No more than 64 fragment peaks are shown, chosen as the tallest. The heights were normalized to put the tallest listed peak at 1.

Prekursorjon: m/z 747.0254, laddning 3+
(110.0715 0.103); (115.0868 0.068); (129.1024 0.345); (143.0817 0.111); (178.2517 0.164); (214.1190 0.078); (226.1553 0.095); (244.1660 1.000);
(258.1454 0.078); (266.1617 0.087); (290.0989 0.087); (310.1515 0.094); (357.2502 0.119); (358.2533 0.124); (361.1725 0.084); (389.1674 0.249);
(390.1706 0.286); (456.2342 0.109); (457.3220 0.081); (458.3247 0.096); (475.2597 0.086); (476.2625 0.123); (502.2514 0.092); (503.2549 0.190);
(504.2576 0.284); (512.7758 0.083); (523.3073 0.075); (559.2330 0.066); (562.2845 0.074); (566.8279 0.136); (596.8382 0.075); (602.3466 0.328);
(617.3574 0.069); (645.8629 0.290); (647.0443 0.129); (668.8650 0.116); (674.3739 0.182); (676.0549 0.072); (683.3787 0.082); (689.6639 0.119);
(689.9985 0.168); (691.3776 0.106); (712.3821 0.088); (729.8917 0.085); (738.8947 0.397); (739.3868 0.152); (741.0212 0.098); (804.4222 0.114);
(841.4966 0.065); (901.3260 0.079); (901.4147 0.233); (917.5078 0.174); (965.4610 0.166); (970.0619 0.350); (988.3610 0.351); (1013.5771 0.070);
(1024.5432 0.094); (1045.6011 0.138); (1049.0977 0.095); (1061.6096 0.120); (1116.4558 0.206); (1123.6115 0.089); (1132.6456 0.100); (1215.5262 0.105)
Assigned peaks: 901.3260 y6, 988.3610 y7, 1116.4558 y8, 1215.5262 y9, 901.4147 y15(2+), 965.4610 y16(2+), 689.6639 y17(3+), 310.1515 b3, 456.2342 b9(2+), 1024.5432 b10, 512.7758 b10(2+), 1123.6115 b11, 504.2576 b10-17(2+), 617.3574 b12-18(2+), 741.0212 prec-18(3+), 110.0715 immonium H, 689.9985 y17(3+) M+1
ID: ATHKTSTSPIVKSFNRNEC[Cysteinyl], doubtful, 30%
Precursor neutral mass: 2238.054 Da

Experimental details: Organism of origin: Homo sapiens. Experimental condition: material: cell lysate affinity pull-down; extract: anti-HA pull-down. The digest was prepared with Glu-C. MS2 spectra: HCD, acquired on Orbitrap Fusion Lumos.